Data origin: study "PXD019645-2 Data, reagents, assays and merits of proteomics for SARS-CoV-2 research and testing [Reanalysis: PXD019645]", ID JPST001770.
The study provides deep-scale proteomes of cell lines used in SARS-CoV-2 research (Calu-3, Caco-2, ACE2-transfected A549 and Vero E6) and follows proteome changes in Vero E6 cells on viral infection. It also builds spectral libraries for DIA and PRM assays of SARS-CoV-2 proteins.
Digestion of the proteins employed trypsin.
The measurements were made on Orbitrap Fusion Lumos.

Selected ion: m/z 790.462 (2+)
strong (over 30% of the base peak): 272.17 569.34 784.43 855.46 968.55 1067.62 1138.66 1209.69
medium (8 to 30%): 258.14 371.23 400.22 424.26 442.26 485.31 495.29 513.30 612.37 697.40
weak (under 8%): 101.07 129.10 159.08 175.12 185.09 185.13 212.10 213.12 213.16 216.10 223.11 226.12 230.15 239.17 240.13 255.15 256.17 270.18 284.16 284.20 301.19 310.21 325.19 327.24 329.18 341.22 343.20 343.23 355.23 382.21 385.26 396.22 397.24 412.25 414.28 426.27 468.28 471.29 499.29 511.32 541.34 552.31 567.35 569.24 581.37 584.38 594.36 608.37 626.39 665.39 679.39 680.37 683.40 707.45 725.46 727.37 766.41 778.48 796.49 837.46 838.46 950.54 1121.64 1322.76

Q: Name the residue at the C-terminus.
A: Arginine, i.e. R.

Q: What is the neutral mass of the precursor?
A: Take the m/z, subtract 1.00728, multiply what remains by 2, and you get 1578.909 Da.

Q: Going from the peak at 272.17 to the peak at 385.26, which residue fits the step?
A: A residue mass of 113.08, that of leucine or isoleucine (L/I), matches the observed gap of 113.09.

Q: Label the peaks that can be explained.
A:
mz,ion
101.07,imm(Q)
159.08,b2+
175.12,y1+
185.09,internal-PS
185.13,internal-LA
213.16,internal-VL
216.10,internal-SQ
226.12,internal-QP
230.15,a3+
240.13,b3-H2O+
255.15,y2-NH3+
256.17,internal-LAA
258.14,b3+
270.18,internal-GVL
272.17,y2+
284.20,internal-VLA
341.22,internal-GVLA
343.23,a4+
355.23,internal-VLAA
371.23,b4+
385.26,y3+
400.22,internal-LASQ
424.26,b5-H2O+
442.26,b5+
485.31,a6+
495.29,b6-H2O+
513.30,b6+
552.31,y5-NH3+
569.34,y5+
584.38,a7+
594.36,b7-H2O+
612.37,b7+
679.39,y6-H2O+
680.37,y6-NH3+
697.40,y6+
707.45,b8-H2O+
725.46,b8+
766.41,y7-H2O+
778.48,b9-H2O+
784.43,y7+
796.49,b9+
837.46,y8-H2O+
838.46,y8-H2O+ M+1
855.46,y8+
950.54,y9-H2O+
968.55,y9+
1067.62,y10+
1138.66,y11+
1209.69,y12+

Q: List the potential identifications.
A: TGVLAAVLASQPSIPR
Certainty: 0.99